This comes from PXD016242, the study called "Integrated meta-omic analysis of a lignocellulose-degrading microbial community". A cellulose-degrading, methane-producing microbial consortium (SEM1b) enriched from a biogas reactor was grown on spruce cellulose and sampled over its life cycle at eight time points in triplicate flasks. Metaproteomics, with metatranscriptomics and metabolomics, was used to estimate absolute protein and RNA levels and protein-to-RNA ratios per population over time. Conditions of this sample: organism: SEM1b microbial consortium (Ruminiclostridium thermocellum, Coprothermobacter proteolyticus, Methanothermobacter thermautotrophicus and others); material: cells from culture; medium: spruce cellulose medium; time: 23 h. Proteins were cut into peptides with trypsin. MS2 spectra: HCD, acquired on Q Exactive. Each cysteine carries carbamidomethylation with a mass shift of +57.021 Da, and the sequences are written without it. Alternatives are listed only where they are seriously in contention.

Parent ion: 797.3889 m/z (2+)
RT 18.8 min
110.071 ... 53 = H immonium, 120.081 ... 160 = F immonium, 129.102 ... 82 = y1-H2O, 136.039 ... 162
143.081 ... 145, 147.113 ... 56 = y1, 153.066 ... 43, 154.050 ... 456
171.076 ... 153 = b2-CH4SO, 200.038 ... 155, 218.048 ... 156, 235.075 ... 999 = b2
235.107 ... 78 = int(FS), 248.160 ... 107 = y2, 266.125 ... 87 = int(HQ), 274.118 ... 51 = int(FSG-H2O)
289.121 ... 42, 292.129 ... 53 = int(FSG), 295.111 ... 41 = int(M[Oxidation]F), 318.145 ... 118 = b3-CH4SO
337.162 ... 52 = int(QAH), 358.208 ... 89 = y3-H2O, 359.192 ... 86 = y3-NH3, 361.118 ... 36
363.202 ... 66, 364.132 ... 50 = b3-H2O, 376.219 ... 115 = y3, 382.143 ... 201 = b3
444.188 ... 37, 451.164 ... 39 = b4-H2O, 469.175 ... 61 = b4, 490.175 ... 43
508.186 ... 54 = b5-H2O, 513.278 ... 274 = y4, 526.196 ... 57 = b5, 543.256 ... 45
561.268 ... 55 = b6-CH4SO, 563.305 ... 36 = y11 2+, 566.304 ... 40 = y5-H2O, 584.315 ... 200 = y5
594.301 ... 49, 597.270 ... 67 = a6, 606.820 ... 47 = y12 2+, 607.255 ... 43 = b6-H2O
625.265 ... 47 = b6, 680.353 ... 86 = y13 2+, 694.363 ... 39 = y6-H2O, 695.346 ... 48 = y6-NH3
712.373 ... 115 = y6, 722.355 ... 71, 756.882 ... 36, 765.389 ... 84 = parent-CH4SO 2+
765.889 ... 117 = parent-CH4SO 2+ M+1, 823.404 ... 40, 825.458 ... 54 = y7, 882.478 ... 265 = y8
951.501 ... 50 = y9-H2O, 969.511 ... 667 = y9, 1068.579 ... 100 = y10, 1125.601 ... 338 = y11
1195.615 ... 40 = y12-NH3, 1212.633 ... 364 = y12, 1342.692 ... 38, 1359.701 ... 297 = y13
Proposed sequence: SM[Oxidation]FSGVSGLQAHQTK (99%)
Modified residues: oxidation on M2 | Matched intensity: 80% | Bond coverage: 13 of 14 | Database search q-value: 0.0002 | Species: Acetivibrio thermocellus | Stretches of unproven order: S1-M2